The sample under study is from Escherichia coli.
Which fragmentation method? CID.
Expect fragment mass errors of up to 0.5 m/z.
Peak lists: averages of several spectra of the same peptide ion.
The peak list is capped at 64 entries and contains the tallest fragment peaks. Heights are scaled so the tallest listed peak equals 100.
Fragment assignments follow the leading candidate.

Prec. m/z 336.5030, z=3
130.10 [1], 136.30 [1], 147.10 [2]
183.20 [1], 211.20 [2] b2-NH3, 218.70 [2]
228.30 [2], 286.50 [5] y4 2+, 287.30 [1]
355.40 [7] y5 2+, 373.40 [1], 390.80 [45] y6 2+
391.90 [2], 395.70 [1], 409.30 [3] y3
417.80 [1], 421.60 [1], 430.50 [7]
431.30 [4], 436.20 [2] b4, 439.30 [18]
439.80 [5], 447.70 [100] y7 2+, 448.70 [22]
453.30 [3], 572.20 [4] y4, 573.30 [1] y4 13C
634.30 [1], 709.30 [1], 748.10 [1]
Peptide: INAHYFDK
Est. probability: 0.99
Modified residues: none; Chemical formula: C47H66N12O13; Theoretical neutral mass: 1006.4872 Da; Protein: N-acetylneuraminate epimerase (nanM, P39371); Residues: 171-178; Taxon: Escherichia coli